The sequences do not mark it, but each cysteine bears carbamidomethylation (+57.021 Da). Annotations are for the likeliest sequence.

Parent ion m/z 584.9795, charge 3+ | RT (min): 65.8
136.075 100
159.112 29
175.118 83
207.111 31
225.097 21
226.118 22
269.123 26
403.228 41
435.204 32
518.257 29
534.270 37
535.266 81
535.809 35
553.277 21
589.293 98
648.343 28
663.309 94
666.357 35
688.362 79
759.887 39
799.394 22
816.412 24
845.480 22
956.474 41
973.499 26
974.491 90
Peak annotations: 175.118: y1+ +R | 403.228: y3+ +LD | 518.257: y4+ +D | 589.293: y5+ +A | 688.362: y6+ +V | 816.412: y7+ +Q | 974.491: y9+ +GT | 225.097: b2+ +SH | 553.277: b6+ | 666.357: b7+ +I | 799.394: y7-NH3+ | 956.474: y9-H2O+ | 535.266: b6-H2O+ | 648.343: b7-H2O+
First choice: SHAGVTILGTQVADLDR, near certain, 99%
PTMs: none
Chemical formula: C74H125N23O26
Precursor mass error: +0.0 ppm
Bond coverage: 10 of 16
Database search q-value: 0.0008
From protein: Carbamoyl phosphate synthase large chain (carB, Q8DUP3)
Position in protein: 647-663
Taxon: Streptococcus mutans
Neutral mass: 1751.917 Da
Residues whose order the peaks leave open: S1-H2, A3-T6, G9-T10, L15-D16

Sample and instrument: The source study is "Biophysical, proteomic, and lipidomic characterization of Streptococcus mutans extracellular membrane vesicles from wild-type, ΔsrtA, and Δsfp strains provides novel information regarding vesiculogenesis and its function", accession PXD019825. The sample comes from Streptococcus mutans serotype C. The sample: material: cytoplasmic membrane; medium: Terleckyj defined medium; genotype: sfp deletion. Digestion: trypsin. Note that the instrument was Q Exactive HF.